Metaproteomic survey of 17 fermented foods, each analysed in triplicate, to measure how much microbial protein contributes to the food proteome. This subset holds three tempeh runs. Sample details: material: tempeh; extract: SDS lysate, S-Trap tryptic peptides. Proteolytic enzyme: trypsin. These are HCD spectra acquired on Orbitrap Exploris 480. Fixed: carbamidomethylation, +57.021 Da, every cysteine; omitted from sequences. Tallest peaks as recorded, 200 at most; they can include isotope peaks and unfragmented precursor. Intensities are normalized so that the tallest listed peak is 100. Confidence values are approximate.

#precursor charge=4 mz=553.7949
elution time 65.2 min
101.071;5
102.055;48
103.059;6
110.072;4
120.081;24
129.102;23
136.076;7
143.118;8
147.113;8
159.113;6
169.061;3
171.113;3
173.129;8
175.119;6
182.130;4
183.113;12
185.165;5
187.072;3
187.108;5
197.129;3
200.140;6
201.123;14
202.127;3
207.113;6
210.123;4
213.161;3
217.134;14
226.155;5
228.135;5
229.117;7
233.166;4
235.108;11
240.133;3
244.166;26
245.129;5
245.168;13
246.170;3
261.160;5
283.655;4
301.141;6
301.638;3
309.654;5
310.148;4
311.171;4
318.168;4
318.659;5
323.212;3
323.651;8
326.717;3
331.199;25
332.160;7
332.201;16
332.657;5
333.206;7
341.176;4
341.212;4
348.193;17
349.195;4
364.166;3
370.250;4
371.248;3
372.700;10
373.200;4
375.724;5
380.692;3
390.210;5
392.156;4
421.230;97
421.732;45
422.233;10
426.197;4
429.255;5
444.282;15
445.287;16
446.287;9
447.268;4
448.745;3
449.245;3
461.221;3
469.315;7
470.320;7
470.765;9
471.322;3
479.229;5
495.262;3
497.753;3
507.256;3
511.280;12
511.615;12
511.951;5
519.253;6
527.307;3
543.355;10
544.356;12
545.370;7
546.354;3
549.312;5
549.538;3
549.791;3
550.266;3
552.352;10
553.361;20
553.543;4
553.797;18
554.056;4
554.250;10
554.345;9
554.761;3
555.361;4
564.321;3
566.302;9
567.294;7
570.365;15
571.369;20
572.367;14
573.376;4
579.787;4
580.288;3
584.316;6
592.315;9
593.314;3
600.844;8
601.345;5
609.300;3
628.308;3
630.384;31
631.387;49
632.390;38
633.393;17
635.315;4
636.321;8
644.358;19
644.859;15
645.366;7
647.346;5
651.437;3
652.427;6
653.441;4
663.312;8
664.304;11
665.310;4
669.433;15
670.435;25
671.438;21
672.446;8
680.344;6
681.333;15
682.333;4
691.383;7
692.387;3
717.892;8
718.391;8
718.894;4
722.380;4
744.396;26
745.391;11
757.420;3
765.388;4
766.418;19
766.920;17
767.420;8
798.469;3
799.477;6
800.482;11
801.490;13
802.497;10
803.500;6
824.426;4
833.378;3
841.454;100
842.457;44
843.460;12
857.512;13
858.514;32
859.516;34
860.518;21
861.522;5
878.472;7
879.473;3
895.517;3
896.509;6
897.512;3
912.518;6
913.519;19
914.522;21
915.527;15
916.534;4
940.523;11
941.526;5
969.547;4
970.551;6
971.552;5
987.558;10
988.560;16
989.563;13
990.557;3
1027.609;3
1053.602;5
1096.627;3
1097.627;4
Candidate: (pyro)-QVKNNNPFSFLVPPKESQR (0.99)
Theoretical neutral mass: 2211.1437 Da | Error: +3.1 ppm | Share of listed intensity explained: 40% | Cleavages seen: 13 of 18 | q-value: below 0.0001 | Measured neutral mass: 2211.150 Da
Peak labels: 101.071 immonium Q, 102.055 immonium E, 103.059 immonium E+i, 120.081 immonium F, 175.119 y1, 183.113 a2, 332.160 b6-H2O²⁺, 332.657 b6-NH3²⁺, 348.193 internal SFL, 349.195 internal SFL+i, 372.700 y6²⁺, 373.200 y6²⁺+i, 380.692 b7-H2O²⁺, 390.210 y3, 421.230 y7²⁺, 421.732 y7²⁺+i, 422.233 y7²⁺+2i, 470.765 y8²⁺, 479.229 internal PFSF, 495.262 internal FSFL, 511.280 y13³⁺, 511.615 y13³⁺+i, 511.951 y13³⁺+2i, 519.253 y4, 527.307 y9²⁺, 549.538 p-NH3⁴⁺, 549.791 p-NH3⁴⁺+i, 550.266 b5-NH3, 553.797 p⁴⁺, 567.294 b5, 592.315 internal PFSFL, 593.314 internal PFSFL+i, 600.844 y10²⁺, 601.345 y10²⁺+i, 628.308 b11-NH3²⁺, 644.358 y11²⁺, 644.859 y11²⁺+i, 645.366 y11²⁺+2i, 647.346 y5, 664.304 b6-NH3, 665.310 b6-NH3+i, 681.333 b6, 682.333 b6+i, 691.383 internal PFSFLV, 692.387 internal PFSFLV+i, 717.892 y12²⁺, 718.391 y12²⁺+i, 718.894 y12²⁺+2i, 744.396 y6, 757.420 y13-H2O²⁺, 766.418 y13²⁺, 766.920 y13²⁺+i, 767.420 y13²⁺+2i, 824.426 y7-NH3, 841.454 y7, 842.457 y7+i, 843.460 y7+2i, 940.523 y8, 941.526 y8+i, 1053.602 y9
Apparently also in the isolation window: KQIVTVEGGLSVISPK, 3+, precursor 552.33. Ions: 147.113 y1, 244.166 y2, 331.199 y3, 444.282 y4, 469.315 b4, 570.365 b5, 630.384 y6, 669.433 b6, 798.469 b7, 857.512 y9, 912.518 b9